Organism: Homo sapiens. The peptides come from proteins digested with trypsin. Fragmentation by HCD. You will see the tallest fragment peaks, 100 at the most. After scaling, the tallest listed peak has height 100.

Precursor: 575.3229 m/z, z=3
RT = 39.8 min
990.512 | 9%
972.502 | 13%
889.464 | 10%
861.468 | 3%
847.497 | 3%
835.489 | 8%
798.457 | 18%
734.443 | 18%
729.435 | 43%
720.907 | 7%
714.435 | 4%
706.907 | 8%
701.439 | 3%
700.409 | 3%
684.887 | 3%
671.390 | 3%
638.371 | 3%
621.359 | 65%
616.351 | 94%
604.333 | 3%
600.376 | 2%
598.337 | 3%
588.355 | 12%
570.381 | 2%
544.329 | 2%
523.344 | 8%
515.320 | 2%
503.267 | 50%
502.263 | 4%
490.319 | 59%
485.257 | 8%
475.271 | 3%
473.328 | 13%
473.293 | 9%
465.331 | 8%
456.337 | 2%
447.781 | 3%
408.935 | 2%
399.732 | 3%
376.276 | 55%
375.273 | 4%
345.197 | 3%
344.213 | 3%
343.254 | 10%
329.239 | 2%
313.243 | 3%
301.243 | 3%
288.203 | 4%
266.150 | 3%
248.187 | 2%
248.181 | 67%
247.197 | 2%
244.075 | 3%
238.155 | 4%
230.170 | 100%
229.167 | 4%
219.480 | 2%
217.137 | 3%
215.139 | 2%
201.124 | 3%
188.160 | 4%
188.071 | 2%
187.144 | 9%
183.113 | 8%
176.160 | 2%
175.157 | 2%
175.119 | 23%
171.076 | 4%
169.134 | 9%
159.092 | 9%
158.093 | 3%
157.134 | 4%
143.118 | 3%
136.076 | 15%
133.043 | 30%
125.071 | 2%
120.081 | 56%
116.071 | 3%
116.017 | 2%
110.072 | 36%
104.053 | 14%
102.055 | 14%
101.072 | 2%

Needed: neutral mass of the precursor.
1722.947 Da, which is the difference m/z − 1.00728 multiplied by 3.

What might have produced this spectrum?
(+229.16)-DGTILC(+57.02)TLMNK(+229.16) (99%)

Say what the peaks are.
376.276 = y(1); 490.319 = y(2); 621.359 = y(3); 734.443 = y(4); 835.489 = y(5); 345.197 = b(1); 503.267 = b(3); 616.351 = b(4); 729.435 = b(5); 889.464 = b(6); 990.512 = b(7); 473.293 = y(2)-NH3; 604.333 = y(3)-NH3; 485.257 = b(3)-H2O; 598.337 = b(4)-H2O; 972.502 = b(7)-H2O; 475.271 = a(3); 588.355 = a(4); 701.439 = a(5); 861.468 = a(6); 187.144 = internal TI-CO; 215.139 = internal TI; 104.053 = imm(M); 133.043 = imm(C(cam)); 230.170 = cleaved tag

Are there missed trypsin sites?
Zero missed sites.